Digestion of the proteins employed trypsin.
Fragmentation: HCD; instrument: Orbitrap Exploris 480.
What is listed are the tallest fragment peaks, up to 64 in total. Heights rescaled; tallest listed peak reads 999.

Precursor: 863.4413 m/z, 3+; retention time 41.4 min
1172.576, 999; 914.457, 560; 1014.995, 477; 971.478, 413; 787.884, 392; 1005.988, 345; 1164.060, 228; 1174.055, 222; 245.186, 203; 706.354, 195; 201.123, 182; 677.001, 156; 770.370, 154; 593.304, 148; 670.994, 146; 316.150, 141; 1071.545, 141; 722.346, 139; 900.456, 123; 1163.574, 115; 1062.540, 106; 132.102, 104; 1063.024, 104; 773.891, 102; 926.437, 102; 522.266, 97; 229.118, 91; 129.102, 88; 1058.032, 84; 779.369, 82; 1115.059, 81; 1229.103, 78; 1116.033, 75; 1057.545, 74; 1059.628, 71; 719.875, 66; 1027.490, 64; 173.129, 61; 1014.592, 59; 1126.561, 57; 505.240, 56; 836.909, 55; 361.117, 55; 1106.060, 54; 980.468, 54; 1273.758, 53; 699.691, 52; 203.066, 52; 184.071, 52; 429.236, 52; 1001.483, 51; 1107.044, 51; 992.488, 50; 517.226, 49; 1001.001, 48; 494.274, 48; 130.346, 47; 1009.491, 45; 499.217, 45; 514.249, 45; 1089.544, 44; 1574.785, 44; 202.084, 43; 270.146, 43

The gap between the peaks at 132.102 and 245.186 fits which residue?
Taking the difference yields 113.084, in agreement with leucine or isoleucine (L/I), residue mass 113.084.

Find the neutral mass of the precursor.
It is 2587.302 Da, since (m/z − 1.00728) × 3 gives that value.

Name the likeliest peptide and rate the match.
IGVDHAEGFTVERYPGVNSLSDLI
Assignment confidence: almost certain

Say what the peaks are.
132.102 -> y1, 173.129 -> int(TV-CO), 184.071 -> int(NS-H2O), 201.123 -> int(TV), 202.084 -> int(NS), 203.066 -> int(SD), 229.118 -> int(VE), 245.186 -> y2, 316.150 -> int(LSD), 429.236 -> y4-H2O, 494.274 -> a5, 505.240 -> b10-H2O(2+), 514.249 -> b10(2+), 522.266 -> b5, 593.304 -> b6, 706.354 -> b13(2+), 722.346 -> b7, 779.369 -> b8, 787.884 -> b14(2+), 900.456 -> y9-NH3, 914.457 -> b17(2+), 926.437 -> b9, 971.478 -> b18(2+), 1005.988 -> b19-H2O(2+), 1009.491 -> b10-H2O, 1014.995 -> b19(2+), 1027.490 -> b10, 1062.540 -> b20-H2O(2+), 1063.024 -> b20-NH3(2+), 1071.545 -> b20(2+), 1106.060 -> b21-H2O(2+), 1115.059 -> b21(2+), 1126.561 -> b11, 1163.574 -> b22-H2O(2+), 1164.060 -> b22-NH3(2+), 1172.576 -> b22(2+), 1229.103 -> b23(2+), 1574.785 -> b14

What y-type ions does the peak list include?
y1 and y2.

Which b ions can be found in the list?
b5, b6, b7, b8, b9, b10, b11, b13, b14, b17, b18, b19, b20, b21, b22 and b23.

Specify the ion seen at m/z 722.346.
The m/z 722.346 peak is b7, meaning the first 7 residues (IGVDHAE), charge 1+.

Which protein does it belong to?
LmbE family protein (Celly_3144, F0RE06, Cellulophaga lytica), residues 215 to 238.